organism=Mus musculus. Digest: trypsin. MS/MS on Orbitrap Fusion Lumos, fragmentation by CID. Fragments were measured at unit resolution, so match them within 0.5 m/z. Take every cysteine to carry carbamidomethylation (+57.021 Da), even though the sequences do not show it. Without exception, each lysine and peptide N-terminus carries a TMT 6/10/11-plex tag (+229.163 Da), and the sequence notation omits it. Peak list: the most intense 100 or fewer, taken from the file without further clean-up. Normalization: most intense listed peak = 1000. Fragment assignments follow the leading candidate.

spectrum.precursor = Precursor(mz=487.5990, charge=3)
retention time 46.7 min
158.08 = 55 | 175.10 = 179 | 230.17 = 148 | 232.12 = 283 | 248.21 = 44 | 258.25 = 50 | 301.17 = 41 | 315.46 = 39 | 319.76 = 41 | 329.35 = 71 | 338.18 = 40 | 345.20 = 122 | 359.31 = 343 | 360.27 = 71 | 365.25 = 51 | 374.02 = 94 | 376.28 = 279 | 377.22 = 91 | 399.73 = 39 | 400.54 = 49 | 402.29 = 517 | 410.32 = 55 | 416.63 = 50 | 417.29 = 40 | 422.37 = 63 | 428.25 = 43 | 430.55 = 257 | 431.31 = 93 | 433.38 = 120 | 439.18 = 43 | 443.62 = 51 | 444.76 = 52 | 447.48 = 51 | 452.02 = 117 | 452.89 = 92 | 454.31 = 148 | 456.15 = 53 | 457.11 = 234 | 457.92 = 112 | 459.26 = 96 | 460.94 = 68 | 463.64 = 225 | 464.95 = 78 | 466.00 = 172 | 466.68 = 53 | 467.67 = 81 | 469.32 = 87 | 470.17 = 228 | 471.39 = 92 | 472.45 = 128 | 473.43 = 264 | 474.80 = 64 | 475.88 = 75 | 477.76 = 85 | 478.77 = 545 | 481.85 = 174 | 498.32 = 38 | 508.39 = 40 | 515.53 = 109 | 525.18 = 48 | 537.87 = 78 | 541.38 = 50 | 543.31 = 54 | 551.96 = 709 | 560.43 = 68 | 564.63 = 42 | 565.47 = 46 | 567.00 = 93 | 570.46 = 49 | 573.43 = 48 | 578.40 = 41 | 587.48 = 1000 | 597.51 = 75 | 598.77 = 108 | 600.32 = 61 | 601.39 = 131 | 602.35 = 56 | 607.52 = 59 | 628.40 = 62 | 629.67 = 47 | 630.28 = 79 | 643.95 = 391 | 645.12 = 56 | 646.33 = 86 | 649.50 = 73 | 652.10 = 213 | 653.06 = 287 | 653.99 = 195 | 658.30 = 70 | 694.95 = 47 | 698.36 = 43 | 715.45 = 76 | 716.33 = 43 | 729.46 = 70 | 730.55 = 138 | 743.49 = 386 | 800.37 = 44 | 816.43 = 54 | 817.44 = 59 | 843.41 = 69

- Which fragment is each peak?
  y1 = 175.10, y3 = 359.31, y7(2+) = 430.55, b5(2+) = 345.20, b6(2+) = 402.29, b8(2+) = 551.96, b9(2+) = 587.48, b10(2+) = 643.95, p-H2O(3+) = 481.85, y3 13C = 360.27

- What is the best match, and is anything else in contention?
  GNNSSNIWALR
How sure: 0.85

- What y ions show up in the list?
  y1, y3 and y7.

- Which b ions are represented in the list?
  b5, b6, b8, b9 and b10.